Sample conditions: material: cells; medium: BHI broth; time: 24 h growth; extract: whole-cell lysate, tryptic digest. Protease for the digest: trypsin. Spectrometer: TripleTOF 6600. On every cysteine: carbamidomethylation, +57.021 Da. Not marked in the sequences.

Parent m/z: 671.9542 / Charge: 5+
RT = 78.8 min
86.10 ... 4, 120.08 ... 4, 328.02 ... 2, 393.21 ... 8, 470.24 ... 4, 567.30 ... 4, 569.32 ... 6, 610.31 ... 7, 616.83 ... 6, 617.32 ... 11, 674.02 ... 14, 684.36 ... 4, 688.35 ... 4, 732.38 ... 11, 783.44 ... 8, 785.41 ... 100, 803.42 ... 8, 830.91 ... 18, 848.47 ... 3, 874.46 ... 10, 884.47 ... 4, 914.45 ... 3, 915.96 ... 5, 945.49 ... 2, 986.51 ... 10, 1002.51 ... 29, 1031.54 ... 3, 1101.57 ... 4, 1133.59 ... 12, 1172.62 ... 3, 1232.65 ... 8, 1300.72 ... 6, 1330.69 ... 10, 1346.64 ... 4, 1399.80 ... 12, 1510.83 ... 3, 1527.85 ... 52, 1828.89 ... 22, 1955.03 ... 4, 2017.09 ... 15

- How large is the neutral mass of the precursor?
  Neutral mass = 5 × (m/z − 1.00728) = 3354.735 Da.

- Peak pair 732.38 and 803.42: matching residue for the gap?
  Gap of 71.04 observed, consistent with residue mass 71.04 for alanine (A).

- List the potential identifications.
  IIARDDVKELFVQPASGDAGTAVGAAAYVSHAR (99%)

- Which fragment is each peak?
  470.24 y4, 569.32 y5, 732.38 y6, 803.42 y7, 874.46 y8, 945.49 y9, 1002.51 y10, 1101.57 y11, 1172.62 y12, 1330.69 y14, 830.91 y18++, 1828.89 y20, 610.31 y20+++, 684.36 b6, 783.44 b7, 1300.72 b11, 1399.80 b12, 1527.85 b13, 848.47 b15++, 1955.03 b18, 785.41 b23+++, 393.21 y7-H2O++, 1510.83 b13-NH3, 1232.65 b25-H2O++, 86.10 Imm-L/I, 120.08 Imm-F